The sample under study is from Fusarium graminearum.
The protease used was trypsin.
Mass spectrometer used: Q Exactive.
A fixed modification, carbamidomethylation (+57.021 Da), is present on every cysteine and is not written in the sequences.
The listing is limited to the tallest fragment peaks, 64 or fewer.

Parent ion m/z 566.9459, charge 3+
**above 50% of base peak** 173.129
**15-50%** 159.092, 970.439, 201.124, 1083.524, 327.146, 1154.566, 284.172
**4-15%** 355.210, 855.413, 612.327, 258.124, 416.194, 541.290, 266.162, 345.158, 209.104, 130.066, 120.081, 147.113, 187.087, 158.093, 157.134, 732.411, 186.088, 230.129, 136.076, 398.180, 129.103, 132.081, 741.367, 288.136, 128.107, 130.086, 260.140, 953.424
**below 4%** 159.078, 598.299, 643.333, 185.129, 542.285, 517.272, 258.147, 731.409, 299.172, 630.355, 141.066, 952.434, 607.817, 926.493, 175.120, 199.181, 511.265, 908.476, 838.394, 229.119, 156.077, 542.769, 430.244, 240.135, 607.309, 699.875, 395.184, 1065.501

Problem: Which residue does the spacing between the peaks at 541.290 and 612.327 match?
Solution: Gap: 71.037 | Match: alanine (A) | Residue mass: 71.037

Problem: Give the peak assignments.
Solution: y1-H2O = 129.10; y1-NH3 = 130.09; int. GT-H2O = 141.07; y1 = 147.11; int. AI-CO = 157.13; int. GT = 159.08; imm W = 159.09; a2 = 173.13; int. AI = 185.13; b2 = 201.12; int. AH = 209.10; int. ID = 229.12; int. WA-CO = 230.13; b3-H2O = 240.14; int. WA = 258.12; b3 = 258.15; int. TW-CO = 260.14; y2-H2O = 266.16; y2 = 284.17; int. TW = 288.14; int. GTW-H2O = 327.15; int. GTW = 345.16; y3 = 355.21; int. WAH = 395.18; int. GTWA = 416.19; y4 = 541.29; b6-H2O = 598.30; y5 = 612.33; y6 = 741.37; y7-NH3 = 838.39; y7 = 855.41; y8-H2O = 952.43; y8 = 970.44; y9 = 1083.52; y10 = 1154.57

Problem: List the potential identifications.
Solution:
* SLGTWAIDNEAWAHK, probability 99%
Apparently also in the isolation window: NALLAWTGHTLSPSAR, charge 3, m/z 565.64; its peaks: y1 = 175.12; b2 = 186.09; b3 = 299.17; y4 = 430.24; y5 = 517.27; y6 = 630.36; y7 = 731.41